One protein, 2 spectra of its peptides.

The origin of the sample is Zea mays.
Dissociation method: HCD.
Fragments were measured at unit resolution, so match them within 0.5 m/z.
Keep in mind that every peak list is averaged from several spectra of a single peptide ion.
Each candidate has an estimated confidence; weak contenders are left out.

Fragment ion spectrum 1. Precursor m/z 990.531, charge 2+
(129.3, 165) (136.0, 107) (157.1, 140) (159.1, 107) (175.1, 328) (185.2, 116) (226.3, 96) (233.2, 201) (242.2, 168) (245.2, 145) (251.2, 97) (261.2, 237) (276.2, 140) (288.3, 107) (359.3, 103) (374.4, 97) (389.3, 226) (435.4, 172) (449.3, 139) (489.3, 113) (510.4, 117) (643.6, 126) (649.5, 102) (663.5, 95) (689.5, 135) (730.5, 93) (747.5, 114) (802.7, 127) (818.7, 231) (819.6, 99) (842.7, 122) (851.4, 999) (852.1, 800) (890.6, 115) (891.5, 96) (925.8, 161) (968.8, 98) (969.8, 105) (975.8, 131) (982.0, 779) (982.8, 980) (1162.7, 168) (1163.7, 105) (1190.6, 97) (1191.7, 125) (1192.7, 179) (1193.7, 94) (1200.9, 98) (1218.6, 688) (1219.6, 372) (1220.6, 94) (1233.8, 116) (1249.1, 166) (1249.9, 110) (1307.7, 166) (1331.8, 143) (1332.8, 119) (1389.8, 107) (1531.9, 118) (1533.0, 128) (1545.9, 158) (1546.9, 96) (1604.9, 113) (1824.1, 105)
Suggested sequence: RYEAAGVAPSTSLLEFLR
Confidence: 0.99
Other possibilities: nothing close
Peak labels: {"a1": 129.3, "y1-H2O": 157.1, "y1": 175.1, "y2": 288.3, "y3": 435.4, "b3": 449.3, "b7": 747.5, "prec-H2O 2+": 982.0, "y10": 1162.7, "y10 M+1": 1163.7, "b12": 1190.6, "y11": 1233.8, "y12": 1332.8, "y13": 1389.8, "y15": 1531.9, "y15 M+1": 1533.0, "b15": 1545.9, "b15 M+1": 1546.9, "y17": 1824.1}

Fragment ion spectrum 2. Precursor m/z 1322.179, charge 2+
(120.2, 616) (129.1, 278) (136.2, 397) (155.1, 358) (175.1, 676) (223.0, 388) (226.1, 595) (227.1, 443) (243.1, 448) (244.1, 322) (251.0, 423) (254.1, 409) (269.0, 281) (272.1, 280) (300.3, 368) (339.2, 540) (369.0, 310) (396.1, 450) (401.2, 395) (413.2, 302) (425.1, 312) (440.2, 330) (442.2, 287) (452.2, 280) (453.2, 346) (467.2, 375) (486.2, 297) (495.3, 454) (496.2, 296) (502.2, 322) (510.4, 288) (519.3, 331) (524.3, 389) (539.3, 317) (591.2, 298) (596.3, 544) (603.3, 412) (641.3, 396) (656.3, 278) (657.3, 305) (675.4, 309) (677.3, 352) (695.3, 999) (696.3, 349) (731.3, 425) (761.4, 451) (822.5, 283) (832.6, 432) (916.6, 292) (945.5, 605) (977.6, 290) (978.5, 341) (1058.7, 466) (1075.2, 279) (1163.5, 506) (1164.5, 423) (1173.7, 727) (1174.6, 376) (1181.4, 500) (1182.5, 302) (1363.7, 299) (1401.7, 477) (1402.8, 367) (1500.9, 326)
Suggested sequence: SYLNYGAGTSEVEVDILTGATTILR
Confidence: 0.99
Other possibilities: nothing close
Peak labels: {"imm. Y": 136.2, "y1": 175.1, "a2": 223.0, "b2": 251.0, "y3": 401.2, "y4": 502.2, "y5": 603.3, "b5": 641.3, "y6-H2O": 656.3, "y7": 731.3, "y8": 832.6, "y9": 945.5, "y10": 1058.7, "y11": 1173.7, "y11 M+1": 1174.6, "y13": 1401.7, "y13 M+1": 1402.8, "y14": 1500.9}

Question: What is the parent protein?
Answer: Indole-3-acetaldehyde oxidase (AO1, O23887).

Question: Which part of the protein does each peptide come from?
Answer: RYEAAGVAPSTSLLEFLR (21-38), SYLNYGAGTSEVEVDILTGATTILR (1172-1196).

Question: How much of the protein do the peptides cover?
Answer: 43 of the 1358 residues, or 3%.